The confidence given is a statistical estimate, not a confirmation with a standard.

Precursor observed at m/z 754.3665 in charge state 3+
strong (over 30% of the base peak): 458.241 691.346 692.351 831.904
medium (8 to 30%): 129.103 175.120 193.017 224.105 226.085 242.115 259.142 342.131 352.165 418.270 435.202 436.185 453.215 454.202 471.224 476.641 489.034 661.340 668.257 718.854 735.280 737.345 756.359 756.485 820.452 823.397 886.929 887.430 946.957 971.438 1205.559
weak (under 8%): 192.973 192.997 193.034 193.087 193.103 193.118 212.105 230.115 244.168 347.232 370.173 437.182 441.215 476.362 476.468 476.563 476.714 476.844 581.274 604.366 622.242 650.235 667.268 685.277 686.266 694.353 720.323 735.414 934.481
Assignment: (fo)-VNQTQPEDTSGQQKPHPGER (0.85)
Mods: formylation on the N-terminus | Explained intensity: 57% | From protein: Protein SLX4IP (SLX4IP, Q5VYV7) | Location: 243-262 | Organism: Homo sapiens | Measured neutral mass: 2260.078 Da
Assigned peaks: 175.120 (y1), 458.241 (y4), 692.351 (y6), 820.452 (y7), 661.340 (y12^2+), 718.854 (y13^2+), 831.904 (y15^2+), 242.115 (b2), 370.173 (b3), 471.224 (b4), 441.215 (y4-17), 823.397 (y15-17^2+), 886.929 (y16-18^2+), 887.430 (y16-17^2+), 224.105 (b2-18), 352.165 (b3-18), 453.215 (b4-18), 454.202 (b4-17), 581.274 (b5-18), 212.105 (internal QT-18), 230.115 (internal QT), 342.131 (internal PED)

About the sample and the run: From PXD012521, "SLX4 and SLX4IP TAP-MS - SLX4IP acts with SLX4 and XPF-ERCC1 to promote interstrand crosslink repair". The sample was prepared from Homo sapiens. The sample: strain: HEK293T; material: cells; genotype: stable expression of C-terminal SFB-tagged SLX4IP; treatment: mitomycin C; dose: 100 ng/ml; time: 24 h; extract: tandem affinity purification (streptavidin and S-protein beads). Proteolysis: trypsin. Precursors were fragmented using HCD; instrument: Q Exactive.